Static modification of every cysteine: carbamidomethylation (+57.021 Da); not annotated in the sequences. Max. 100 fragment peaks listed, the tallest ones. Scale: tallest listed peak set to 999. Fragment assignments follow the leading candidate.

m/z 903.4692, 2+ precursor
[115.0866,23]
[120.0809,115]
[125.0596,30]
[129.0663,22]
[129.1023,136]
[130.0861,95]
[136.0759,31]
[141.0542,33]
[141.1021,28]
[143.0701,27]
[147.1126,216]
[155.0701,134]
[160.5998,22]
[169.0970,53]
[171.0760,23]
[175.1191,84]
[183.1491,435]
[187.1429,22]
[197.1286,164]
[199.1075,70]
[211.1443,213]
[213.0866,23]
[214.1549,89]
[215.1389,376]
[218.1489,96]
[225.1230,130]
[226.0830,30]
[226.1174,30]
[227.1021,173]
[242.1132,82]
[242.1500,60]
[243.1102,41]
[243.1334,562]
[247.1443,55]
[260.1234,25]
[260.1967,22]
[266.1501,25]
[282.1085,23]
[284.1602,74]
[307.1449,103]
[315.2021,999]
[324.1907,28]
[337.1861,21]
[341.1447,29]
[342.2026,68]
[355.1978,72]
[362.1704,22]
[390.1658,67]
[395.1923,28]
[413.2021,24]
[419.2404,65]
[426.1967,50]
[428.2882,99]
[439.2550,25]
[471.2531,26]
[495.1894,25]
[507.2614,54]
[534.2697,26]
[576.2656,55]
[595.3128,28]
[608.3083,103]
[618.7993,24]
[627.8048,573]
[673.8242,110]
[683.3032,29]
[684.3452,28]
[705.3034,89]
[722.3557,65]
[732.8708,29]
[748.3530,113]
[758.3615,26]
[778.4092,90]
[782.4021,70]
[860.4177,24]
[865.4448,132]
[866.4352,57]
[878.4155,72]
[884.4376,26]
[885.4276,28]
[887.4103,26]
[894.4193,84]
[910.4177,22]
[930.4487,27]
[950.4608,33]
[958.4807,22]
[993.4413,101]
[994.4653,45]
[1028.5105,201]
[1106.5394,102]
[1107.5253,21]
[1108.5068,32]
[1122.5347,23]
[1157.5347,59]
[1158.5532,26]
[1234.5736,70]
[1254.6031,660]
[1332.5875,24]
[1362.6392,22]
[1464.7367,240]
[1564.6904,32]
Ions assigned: {"y11": 1254.60, "y11^2+": 627.80, "b2": 243.13, "int(PL-28)": 183.15, "a2": 215.14, "y13": 1464.74, "y1": 147.11, "int(PL)": 211.14, "int(PE)": 227.10, "int(VP)": 197.13, "y1-18": 129.10, "y8": 865.44, "b2-18": 225.12, "y5": 608.31, "y2": 307.14, "y1-17": 130.09, "y7": 778.41, "int(PE-28)": 199.11, "y14^2+": 782.40, "b3": 342.20, "int(PEY)": 390.17, "y10": 1157.53, "y4": 507.26, "Y immonium": 136.08, "y13^2+": 732.87, "y12^2+": 684.35, "b3-18": 324.19, "b4": 439.26, "y11-18^2+": 618.80}
Ranked matches: {"ELVPLPEYSGITSLCK": 0.99}
Molecular formula: C81H132N18O26S; Calculated monoisotopic mass: 1804.9281 Da; Explained intensity: 53%; Backbone bonds with an ion: 11 of 15; From protein: Dynein axonemal heavy chain 2 (DNAH2, Q9P225)

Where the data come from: The origin of the sample is Homo sapiens. Sample details: material: ejaculated spermatozoa. Digestion protease: trypsin. Fragmentation: HCD.